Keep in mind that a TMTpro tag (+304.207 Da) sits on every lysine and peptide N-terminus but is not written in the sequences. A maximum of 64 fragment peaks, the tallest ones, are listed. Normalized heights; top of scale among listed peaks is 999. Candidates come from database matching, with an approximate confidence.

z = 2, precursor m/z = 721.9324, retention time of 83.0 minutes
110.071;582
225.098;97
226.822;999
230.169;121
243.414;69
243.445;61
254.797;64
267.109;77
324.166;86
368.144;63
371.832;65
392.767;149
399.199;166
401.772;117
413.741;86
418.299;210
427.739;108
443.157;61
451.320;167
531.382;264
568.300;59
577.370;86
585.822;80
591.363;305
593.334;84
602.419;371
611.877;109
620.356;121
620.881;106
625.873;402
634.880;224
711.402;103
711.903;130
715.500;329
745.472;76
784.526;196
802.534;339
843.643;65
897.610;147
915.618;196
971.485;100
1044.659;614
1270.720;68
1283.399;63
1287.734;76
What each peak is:
399.20  y4
418.30  b1
531.38  b2
602.42  b3
715.50  b4
802.53  b5
915.62  b6
1044.66  b7
591.36  b8++
634.88  b9++
784.53  b5-H2O
897.61  b6-H2O
625.87  b9-H2O++
225.10  internal HS
267.11  internal EH
324.17  internal HSV
110.07  imm. H
Matches: {"LLAISLEHSVG": "99%"}
Elemental formula: C59[13C]7H112N14[15N]2O19 | Theoretical neutral mass: 1441.8465 Da | Precursor error: +2.6 ppm | Intensity explained: 57% | Bond coverage: 9 of 10 | Residues the ladder does not order: V10-G11

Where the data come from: The protein sample was treated with trypsin for digestion. Instrument = Orbitrap Fusion Lumos.